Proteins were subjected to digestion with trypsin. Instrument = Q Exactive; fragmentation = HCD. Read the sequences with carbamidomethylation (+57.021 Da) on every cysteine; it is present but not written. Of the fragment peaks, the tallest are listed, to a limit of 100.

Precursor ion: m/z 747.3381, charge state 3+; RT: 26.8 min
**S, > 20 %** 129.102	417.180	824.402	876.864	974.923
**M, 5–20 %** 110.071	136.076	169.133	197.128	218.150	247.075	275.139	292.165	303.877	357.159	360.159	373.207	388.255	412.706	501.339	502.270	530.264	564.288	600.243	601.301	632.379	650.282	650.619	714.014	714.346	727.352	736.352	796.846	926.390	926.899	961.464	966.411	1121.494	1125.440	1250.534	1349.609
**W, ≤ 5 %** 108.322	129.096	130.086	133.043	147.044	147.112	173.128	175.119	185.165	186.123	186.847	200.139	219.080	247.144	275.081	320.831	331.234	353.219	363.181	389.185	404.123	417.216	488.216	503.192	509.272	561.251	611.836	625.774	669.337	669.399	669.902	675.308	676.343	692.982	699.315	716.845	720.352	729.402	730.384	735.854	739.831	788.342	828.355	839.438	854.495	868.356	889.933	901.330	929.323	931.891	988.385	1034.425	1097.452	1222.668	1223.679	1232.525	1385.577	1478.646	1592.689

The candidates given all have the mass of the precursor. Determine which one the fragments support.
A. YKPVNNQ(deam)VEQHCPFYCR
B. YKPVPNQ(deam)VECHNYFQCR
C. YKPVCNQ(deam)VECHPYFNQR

Choice C (YKPVCNQ(deam)VECHPYFNQR).

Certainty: strong
Labelled peaks:
- immonium H, 110.071
- immonium C(cam), 133.043
- immonium Y, 136.076
- y1, 175.119
- b2-NH3, 275.139
- b2, 292.165
- PVC internal, 357.159
- CNQ(deam) internal, 404.123
- y6++, 412.706
- y3, 417.216
- VCNQ(deam) internal, 503.192
- y8++, 561.251
- y4, 564.288
- PVCNQ(deam) internal, 600.243
- y9++, 625.774
- y15+++, 650.282
- y15+++ iso1, 650.619
- y10++, 675.308
- y16+++, 692.982
- PVCNQ(deam)V internal, 699.315
- y5, 727.352
- y11++, 739.831
- y12-NH3++, 788.342
- y12++, 796.846
- y6, 824.402
- y13-NH3++, 868.356
- y13++, 876.864
- y14++, 926.390
- y14++ iso1, 926.899
- y7, 961.464
- y15-NH3++, 966.411
- y15++, 974.923
- y8, 1121.494
- y9-H2O, 1232.525
- y9, 1250.534
- y10, 1349.609
- y11, 1478.646
- y12, 1592.689